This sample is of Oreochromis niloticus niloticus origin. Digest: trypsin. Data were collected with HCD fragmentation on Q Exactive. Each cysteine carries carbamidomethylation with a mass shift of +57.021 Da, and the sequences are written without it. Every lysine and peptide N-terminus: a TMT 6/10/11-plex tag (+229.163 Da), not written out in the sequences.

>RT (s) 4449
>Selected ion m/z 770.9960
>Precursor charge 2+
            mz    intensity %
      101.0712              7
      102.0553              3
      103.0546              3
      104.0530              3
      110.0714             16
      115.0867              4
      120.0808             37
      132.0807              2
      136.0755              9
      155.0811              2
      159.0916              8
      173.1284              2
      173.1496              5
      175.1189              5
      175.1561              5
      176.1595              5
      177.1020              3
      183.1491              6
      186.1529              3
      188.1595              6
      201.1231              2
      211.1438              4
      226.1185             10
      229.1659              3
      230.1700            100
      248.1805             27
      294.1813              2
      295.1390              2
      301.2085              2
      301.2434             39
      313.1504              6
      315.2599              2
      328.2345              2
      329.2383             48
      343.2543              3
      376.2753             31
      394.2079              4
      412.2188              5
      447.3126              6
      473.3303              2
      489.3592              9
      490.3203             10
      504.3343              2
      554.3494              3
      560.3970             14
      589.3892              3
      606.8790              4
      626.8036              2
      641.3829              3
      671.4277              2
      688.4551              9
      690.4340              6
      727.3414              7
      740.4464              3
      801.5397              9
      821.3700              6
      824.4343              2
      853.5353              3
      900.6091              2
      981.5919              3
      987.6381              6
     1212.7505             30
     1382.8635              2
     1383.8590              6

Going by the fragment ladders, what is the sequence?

Given a precursor m/z of 770.9960 and a charge of 2+, the neutral mass equals 1539.977 Da.

We read the y series from the C-terminus, starting from water plus a proton (19.018):
y1 376.2753: +357.2575 = K(+229.16)
y2 489.3592: +113.0839 = L/I
y3 560.3970: +71.0378 = A
y4 688.4551: +128.0581 = Q
y5 801.5397: +113.0846 = L/I
y6 900.6091: +99.0694 = V
y7 987.6381: +87.0290 = S
y9 1212.7505: +225.1124 = a mass that would fit P + Q
Gap between the last y ion and the whole peptide (MH+): 328.23 = V with the terminal +229.16

For the b series, read from the N-terminus and start from a proton (1.007):
b1 329.2383: +328.2310 = V with the terminal +229.16
b3 554.3494: +225.1111 = a mass that would fit P + Q
b4 641.3829: +87.0335 = S
b5 740.4464: +99.0635 = V
b6 853.5353: +113.0889 = L/I
b7 981.5919: +128.0566 = Q
MH+ minus water minus the last b ion: 541.38 = residues left unassigned

Together the steps give V(225.1111 Da)SVLQALK, with each open stretch written as its mass. Each L may be isoleucine.

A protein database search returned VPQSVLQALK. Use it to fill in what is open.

225.1111 = PQ (calculated 225.111)
The peptide's calculated mass is 1539.975 Da.

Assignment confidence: very strong, 99%
Peak identities: 230.17 = cleaved tag | 329.24 = b_1 | 301.24 = a_1 | 376.28 = y_1 | 1212.75 = y_9 | 560.40 = y_3 | 801.54 = y_5 | 688.46 = y_4 | 489.36 = y_2 | 101.07 = immonium Q | 313.15 = int. PQS | 987.64 = y_7 | 412.22 = int. PQSV | 606.88 = y_9 2+ | 853.54 = b_6 | 740.45 = b_5 | 981.59 = b_7 | 641.38 = b_4 | 554.35 = b_3 | 295.14 = int. PQS-H2O | 900.61 = y_6 | 671.43 = y_4-NH3